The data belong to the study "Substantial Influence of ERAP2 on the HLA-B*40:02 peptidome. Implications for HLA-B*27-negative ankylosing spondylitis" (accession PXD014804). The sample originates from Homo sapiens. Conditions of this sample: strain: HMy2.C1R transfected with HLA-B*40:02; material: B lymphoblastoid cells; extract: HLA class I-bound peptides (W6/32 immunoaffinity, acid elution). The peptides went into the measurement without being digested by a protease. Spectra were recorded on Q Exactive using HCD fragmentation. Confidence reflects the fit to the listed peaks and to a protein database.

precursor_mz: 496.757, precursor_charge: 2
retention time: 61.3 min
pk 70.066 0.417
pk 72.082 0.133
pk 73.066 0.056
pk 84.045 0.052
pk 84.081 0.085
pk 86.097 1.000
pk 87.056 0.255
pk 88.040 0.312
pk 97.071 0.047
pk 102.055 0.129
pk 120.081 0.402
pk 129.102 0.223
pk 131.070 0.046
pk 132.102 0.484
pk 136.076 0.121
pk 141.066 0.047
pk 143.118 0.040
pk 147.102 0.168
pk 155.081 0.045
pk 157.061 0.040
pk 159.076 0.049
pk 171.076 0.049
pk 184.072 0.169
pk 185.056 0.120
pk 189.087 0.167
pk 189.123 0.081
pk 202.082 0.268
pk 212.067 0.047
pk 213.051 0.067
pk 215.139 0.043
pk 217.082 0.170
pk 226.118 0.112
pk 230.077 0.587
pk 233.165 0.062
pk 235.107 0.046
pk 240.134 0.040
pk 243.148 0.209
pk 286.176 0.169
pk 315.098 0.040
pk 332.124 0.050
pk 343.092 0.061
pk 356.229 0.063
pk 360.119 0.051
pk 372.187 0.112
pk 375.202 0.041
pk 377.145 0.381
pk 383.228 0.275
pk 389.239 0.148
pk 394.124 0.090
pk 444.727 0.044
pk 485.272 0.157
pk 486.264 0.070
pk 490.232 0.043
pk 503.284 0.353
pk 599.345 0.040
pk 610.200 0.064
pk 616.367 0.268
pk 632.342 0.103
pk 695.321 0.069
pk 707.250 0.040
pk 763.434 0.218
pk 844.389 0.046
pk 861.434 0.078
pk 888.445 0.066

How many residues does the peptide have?
It contains 8 residues.

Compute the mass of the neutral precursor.
991.499 Da, the result of (m/z minus 1.00728) times 2.

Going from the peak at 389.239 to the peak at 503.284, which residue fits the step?
A gap of 114.045 fits asparagine (N), residue mass 114.043.

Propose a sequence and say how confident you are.
NDFINKEL
Probability correct: 99%

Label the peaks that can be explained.
132.102  y1
389.239  y3
503.284  y4
616.367  y5
763.434  y6
230.077  b2
377.145  b3
490.232  b4
485.272  y4-H2O
599.345  y5-NH3
861.434  y7-NH3
212.067  b2-H2O
213.051  b2-NH3
360.119  b3-NH3
844.389  b7-NH3
87.056  a1
202.082  a2
356.229  int. INK
372.187  int. NKE
375.202  int. FIN
84.045  imm E-H2O
84.081  imm K-NH3
86.097  imm L/I
88.040  imm D
102.055  imm E
120.081  imm F
Another precursor seems to contribute: SEYDDPPGL (2+, m/z 496.72): y2 189.123, b2 217.082, y3 286.176, y4 383.228, b5 610.200, b6 707.250